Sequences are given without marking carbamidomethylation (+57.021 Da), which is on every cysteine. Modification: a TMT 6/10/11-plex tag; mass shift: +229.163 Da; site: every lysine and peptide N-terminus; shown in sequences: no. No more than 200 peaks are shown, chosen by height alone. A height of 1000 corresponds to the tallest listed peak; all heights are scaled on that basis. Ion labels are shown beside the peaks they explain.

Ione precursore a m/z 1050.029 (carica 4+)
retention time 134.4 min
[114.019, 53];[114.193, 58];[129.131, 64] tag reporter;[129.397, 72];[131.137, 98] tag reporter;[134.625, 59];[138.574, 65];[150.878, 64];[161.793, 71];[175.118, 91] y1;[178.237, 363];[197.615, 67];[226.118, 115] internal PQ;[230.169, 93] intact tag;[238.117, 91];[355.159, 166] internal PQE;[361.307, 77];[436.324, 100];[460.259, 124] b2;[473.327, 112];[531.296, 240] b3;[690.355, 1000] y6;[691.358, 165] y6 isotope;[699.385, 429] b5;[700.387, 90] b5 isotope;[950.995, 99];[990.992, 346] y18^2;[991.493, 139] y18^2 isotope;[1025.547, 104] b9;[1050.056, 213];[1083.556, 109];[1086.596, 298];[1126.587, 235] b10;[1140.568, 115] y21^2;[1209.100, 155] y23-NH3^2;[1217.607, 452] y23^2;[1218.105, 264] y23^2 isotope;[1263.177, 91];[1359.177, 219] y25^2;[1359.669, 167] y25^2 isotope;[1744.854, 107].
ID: TEAPAPASATPQEPWPGPTTPSPTSRPPWAVDPAFAER
Confidence in the match: fairly high, 90%
Mods: only the fixed ones
Molecular formula: C187[13C]4H283N48[15N]O58
Bonds covered: 11 of 37
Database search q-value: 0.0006
Species: Felis catus
Precursor neutral mass: 4196.087 Da
Residues whose order the peaks leave open: T1-E2, P4-A5, P6-A9, P11-E13, P14-W15, P16-G17, P18-T20, P21-D32, P33-E37

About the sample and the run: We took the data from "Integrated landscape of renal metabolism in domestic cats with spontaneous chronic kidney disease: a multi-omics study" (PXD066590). This sample is of Felis catus origin. Recorded for this sample: material: kidney cortex. Digested with trypsin. The mass spectrometer was Orbitrap Fusion Lumos.